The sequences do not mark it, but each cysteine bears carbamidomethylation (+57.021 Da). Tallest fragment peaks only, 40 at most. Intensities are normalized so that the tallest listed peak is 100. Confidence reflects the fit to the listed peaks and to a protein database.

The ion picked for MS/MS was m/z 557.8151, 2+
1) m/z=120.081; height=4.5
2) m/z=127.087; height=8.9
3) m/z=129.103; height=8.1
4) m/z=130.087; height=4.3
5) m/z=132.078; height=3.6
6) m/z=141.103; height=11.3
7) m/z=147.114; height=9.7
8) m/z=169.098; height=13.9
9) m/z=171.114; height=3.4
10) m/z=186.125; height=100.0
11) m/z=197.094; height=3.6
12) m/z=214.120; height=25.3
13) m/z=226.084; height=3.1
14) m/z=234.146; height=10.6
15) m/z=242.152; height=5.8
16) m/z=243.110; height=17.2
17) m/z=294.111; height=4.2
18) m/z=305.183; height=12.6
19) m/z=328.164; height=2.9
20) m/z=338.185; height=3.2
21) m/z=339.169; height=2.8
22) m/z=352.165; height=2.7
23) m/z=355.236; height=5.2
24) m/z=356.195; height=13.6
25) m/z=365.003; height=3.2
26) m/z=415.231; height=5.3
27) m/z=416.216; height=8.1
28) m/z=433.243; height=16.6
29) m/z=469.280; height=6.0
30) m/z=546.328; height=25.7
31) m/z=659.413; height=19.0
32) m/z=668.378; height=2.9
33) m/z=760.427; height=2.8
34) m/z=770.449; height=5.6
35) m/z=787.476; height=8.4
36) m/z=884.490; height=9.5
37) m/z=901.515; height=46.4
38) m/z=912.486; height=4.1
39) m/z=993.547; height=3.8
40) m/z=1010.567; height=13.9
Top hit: NVNQLLQASK [confident, 99%]
Mods: none
Elemental formula: C47H83N15O16
Theoretical neutral mass: 1113.6142 Da
Precursor error: +1.3 ppm
Bond coverage: 8 of 9
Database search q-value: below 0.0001
From protein: BRCA2-interacting transcriptional repressor EMSY (LOC113493186, A0A7E5VEX5)
Taxon: Trichoplusia ni
Measured neutral mass: 1113.616 Da
Order taken from the database: N1-V2
Ion assignments:
129.103 y(1)-18
130.087 y(1)-17
147.114 y(1)
186.125 a(2)
197.094 b(2)-17
214.120 b(2)
234.146 y(2)
242.152 internal QL
243.110 internal NQ
305.183 y(3)
328.164 b(3)
355.236 internal QLL
356.195 internal NQL
415.231 y(4)-18
416.216 y(4)-17
433.243 y(4)
469.280 internal NQLL
546.328 y(5)
659.413 y(6)
770.449 y(7)-17
787.476 y(7)
884.490 y(8)-17
901.515 y(8)

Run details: Origin (species): Trichoplusia ni. Sample conditions: strain: High Five cells; material: purified recombinant human UBR4/KCMF1/CALM1 complex with copurified insect proteins; extract: HisTrap affinity and size-exclusion purification. The peptides result from digestion with trypsin. Instrument = Orbitrap Exploris 480; fragmentation = HCD.